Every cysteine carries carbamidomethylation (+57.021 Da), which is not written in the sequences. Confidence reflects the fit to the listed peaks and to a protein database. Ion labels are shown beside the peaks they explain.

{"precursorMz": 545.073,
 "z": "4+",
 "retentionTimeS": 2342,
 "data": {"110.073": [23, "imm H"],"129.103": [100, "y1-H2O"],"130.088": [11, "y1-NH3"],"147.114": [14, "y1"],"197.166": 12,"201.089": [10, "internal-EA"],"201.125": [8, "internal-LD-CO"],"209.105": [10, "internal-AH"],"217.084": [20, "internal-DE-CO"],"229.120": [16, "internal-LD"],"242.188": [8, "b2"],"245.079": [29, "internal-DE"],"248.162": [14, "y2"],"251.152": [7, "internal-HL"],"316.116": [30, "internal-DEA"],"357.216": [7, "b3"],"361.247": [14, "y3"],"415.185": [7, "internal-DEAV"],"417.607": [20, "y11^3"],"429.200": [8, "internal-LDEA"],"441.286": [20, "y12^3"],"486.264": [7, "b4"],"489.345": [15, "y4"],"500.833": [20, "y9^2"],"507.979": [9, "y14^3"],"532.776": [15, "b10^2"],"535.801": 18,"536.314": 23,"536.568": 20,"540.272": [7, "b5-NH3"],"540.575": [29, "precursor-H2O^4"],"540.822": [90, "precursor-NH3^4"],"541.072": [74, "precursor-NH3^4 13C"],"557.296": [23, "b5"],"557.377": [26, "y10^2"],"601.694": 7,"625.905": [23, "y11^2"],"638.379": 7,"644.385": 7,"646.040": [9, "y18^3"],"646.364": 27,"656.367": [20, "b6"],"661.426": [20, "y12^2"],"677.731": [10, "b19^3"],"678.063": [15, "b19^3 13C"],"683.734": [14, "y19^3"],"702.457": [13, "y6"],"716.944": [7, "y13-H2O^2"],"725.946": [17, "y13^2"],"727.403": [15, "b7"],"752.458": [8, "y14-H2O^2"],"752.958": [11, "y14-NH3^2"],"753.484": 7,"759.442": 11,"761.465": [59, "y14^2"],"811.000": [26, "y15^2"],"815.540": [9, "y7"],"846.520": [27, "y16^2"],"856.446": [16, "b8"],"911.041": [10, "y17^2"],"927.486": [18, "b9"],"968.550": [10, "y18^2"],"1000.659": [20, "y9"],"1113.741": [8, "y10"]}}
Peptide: KLDEAVAEAHLGKLNVKLTK, 99%
PTMs: none
Chemical formula: C97H169N27O29
Calculated monoisotopic mass: 2176.2580 Da
Protein: Adenosylhomocysteinase (AHCY, P23526)
Measured neutral mass: 2176.263 Da
Order not fixed by the main ion series: G12-K13, N15-V16

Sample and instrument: The sample originates from Homo sapiens. The sample was digested using trypsin. The fragments were produced by HCD.